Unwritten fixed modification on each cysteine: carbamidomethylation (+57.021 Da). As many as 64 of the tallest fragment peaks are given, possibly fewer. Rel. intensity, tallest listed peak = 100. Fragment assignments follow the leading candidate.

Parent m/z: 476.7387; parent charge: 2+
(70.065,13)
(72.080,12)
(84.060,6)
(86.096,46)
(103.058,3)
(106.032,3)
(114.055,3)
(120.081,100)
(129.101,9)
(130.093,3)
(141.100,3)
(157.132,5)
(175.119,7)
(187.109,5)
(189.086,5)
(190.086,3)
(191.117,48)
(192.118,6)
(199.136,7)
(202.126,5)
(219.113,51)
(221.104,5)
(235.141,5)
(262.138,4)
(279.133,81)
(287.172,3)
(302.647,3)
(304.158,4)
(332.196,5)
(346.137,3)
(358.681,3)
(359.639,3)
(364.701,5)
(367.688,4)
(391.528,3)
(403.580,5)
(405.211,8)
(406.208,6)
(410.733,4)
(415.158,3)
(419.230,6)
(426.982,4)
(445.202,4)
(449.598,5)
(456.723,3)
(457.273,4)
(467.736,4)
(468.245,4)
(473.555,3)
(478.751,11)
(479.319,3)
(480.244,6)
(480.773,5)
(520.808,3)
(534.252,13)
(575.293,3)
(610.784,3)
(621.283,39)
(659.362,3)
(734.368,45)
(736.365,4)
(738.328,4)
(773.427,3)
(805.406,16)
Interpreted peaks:
immonium L/I	86.10
immonium F	120.08
y1	175.12
a2	191.12
a2 isotope	192.12
b2	219.11
y2	304.16
b3	332.20
y6-H2O 2+	358.68
y6 2+	367.69
y3	405.21
b4	419.23
precursor-H2O 2+	467.74
y4	534.25
y5	621.28
y6	734.37
y7	805.41
Interpretation: FALSETER
Confidence in the match: 99%
Modified residues: none; Elemental formula: C41H65N11O15; Calculated mass: 951.4662 Da; Error: -3.5 ppm; Explained intensity: 58%; Backbone bonds with an ion: 7 of 7; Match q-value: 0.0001; From protein: NADH-quinone oxidoreductase subunit E (nuoE, A0ABR6V0X3); Observed mass: 951.463 Da

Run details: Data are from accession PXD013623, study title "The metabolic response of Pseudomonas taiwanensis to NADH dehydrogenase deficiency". Organism(s): Pseudomonas taiwanensis. Cells sampled at OD600 0.5, 2.5 and after glucose depletion; proteins extracted from biomass and prepared for shotgun proteomics by a published protocol; LC-MS on an Agilent 6550 iFunnel Q-TOF. The sample: strain: VLB120; material: cells. Digestion enzyme: trypsin. Run on 6550 iFunnel Q-TOF LC/MS.